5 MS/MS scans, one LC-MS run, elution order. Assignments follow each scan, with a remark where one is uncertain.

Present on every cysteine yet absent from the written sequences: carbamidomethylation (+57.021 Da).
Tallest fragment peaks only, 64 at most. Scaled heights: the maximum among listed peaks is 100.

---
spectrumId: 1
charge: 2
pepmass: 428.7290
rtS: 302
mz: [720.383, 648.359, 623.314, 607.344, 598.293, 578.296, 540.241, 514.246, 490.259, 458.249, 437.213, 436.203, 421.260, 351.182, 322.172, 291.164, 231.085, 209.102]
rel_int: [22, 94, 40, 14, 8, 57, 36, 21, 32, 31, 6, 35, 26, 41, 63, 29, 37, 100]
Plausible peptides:
1) HAVLSDSK (90%)
Formula: C36H61N11O13
Theoretical neutral mass: 855.4450 Da
Matched intensity: 43%
Annotation: b2 = 209.102, y6 = 648.359, b6 = 623.314, y4 = 436.203, b4 = 421.260

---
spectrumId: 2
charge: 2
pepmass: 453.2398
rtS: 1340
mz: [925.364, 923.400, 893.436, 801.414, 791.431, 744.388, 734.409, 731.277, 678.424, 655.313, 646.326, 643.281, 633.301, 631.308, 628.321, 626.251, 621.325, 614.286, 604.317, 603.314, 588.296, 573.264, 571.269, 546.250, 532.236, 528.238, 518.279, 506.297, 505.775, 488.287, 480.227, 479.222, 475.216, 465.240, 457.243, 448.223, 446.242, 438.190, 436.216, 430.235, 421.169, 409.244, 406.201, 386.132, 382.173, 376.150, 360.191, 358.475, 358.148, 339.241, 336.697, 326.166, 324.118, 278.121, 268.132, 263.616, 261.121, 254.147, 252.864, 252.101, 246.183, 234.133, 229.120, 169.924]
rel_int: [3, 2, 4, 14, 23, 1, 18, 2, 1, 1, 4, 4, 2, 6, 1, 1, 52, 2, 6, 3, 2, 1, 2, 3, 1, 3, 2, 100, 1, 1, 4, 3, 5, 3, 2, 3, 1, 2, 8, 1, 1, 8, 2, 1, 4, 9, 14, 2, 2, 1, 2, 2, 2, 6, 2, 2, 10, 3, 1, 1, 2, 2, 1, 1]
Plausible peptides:
1) NGIDPYVK (99%)
Formula: C41H64N10O13
Theoretical neutral mass: 904.4654 Da
Matched intensity: 64%
Organism: Flavobacterium johnsoniae
Annotation: y4 = 506.297, y5 = 621.325, y7 = 791.431, y6 = 734.409, int PYV = 360.191, int DPY = 376.150, y3 = 409.244, int DPYV = 475.216, b4-H2O = 382.173, y5-H2O = 603.314, b5-H2O = 479.222, y2 = 246.183, b3-NH3 = 268.132, int ID = 229.120, y4-H2O = 488.287

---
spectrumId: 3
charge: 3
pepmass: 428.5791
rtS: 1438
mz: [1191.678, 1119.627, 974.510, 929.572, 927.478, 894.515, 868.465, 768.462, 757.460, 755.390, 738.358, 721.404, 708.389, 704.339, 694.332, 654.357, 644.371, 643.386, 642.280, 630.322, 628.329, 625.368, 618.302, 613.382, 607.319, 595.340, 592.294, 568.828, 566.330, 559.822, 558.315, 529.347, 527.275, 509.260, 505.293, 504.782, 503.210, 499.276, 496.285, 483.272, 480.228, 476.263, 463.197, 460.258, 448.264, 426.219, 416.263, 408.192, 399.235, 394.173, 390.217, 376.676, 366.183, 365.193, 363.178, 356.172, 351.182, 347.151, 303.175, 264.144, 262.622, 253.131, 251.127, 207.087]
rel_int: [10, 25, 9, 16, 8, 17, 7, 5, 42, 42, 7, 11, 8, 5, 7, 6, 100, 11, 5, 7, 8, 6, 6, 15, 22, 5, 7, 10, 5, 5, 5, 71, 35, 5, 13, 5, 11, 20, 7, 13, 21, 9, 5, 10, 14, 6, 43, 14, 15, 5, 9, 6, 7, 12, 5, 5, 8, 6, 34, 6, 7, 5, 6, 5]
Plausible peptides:
1) FKNHIDIIGAR (99%)
Formula: C58H94N18O15
Theoretical neutral mass: 1282.7146 Da
Matched intensity: 58%
Annotation: y6 = 644.371, y5 = 529.347, y4 = 416.263, b6 = 755.390, y7 = 757.460, b4 = 527.275, y3 = 303.175, y10-NH3 = 1119.627, a4 = 499.276, y8 = 894.515, y4-NH3 = 399.235, int NHI = 365.193, y10²⁺ = 568.828, b3 = 390.217, b7 = 868.465, b6-NH3 = 738.358, b4²⁺ = 264.144, b7-NH3²⁺ = 426.219, y9²⁺ = 504.782, y10-H2O²⁺ = 559.822, b4-H2O = 509.260

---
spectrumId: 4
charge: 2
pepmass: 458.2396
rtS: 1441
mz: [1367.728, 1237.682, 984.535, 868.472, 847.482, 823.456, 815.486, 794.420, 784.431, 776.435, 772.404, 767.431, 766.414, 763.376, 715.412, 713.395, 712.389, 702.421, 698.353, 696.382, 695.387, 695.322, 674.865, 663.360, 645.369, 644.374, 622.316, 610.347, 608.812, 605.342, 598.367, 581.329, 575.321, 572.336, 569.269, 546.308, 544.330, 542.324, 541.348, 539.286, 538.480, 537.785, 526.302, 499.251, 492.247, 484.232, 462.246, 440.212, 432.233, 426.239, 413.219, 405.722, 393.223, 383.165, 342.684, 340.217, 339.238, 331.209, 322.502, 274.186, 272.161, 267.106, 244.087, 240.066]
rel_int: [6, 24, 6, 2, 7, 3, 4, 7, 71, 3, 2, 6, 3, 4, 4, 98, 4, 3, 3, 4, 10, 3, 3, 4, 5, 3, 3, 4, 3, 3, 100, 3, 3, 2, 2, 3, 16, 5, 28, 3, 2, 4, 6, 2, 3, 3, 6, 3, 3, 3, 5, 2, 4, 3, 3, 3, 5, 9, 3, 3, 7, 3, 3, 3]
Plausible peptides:
1) MADGPLGVR (99%)
Formula: C38H66N12O12S
Theoretical neutral mass: 914.4644 Da
Matched intensity: 57%
Annotation: y6 = 598.367, y7 = 713.395, y8 = 784.431, y5 = 541.348, y7-H2O = 695.387, y3 = 331.209, y8-H2O = 766.414, y2 = 274.186

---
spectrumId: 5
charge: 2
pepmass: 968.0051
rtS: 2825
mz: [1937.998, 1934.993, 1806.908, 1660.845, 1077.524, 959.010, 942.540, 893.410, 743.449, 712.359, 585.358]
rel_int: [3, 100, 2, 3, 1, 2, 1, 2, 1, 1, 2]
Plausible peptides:
1) KFPSIAVDAISEMGDNLK (60%)
Annotation: precursor = 1934.993, precursor-H2O²⁺ = 959.010, y17 = 1806.908, y8 = 893.410, b7 = 743.449, y10 = 1077.524

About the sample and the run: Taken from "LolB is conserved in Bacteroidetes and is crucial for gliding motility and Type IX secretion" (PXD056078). The biological material was derived from Flavobacterium johnsoniae. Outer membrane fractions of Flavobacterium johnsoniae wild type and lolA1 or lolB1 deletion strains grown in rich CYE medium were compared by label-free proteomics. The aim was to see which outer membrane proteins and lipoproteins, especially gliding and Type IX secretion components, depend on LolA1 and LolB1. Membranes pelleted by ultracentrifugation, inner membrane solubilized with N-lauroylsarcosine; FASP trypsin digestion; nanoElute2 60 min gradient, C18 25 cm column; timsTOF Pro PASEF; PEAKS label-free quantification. The protease used was trypsin. Measurements were performed with timsTOF Pro as the instrument.